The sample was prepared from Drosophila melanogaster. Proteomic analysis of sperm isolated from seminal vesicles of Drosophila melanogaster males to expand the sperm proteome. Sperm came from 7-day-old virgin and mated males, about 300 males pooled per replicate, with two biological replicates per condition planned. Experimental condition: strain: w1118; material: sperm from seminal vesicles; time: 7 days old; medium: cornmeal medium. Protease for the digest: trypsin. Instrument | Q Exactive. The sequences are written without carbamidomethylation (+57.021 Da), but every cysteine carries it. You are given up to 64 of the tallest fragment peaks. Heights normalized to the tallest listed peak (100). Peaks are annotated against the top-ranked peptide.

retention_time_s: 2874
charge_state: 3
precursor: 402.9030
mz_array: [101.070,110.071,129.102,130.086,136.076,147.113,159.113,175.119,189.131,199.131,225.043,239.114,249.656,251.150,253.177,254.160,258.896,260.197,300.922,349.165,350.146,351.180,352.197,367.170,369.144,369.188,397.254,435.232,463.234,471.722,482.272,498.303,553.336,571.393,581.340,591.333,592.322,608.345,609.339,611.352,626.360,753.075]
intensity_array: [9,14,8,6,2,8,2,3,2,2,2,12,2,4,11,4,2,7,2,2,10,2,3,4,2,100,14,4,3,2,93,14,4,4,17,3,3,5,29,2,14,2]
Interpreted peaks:
* 147.113 = y1 +K
* 260.197 = y2 +L
* 397.254 = y3 +H
* 199.131 = y3^2+
* 498.303 = y4 +T
* 249.656 = y4^2+
* 626.360 = y5 +Q
* 254.160 = b2 +RP
* 369.188 = b3 +D
* 482.272 = b4 +L
* 581.340 = b5 +V
* 129.102 = y1-H2O
* 130.086 = y1-NH3
* 608.345 = y5-H2O
* 609.339 = y5-NH3
* 351.180 = b3-H2O
* 239.114 = int(TH)
* 251.150 = int(HL)
* 352.197 = int(THL)
* 367.170 = int(QTH)
* 101.070 = immonium Q
* 110.071 = immonium H
Candidate: RPDLVQTHLK
Estimated probability: 0.99
Modified residues: none
Formula: C53H91N17O15
Precursor mass error: -0.7 ppm
Explained intensity: 85%
Precursor neutral mass: 1205.687 Da
Residues the ladder does not order: R1-P2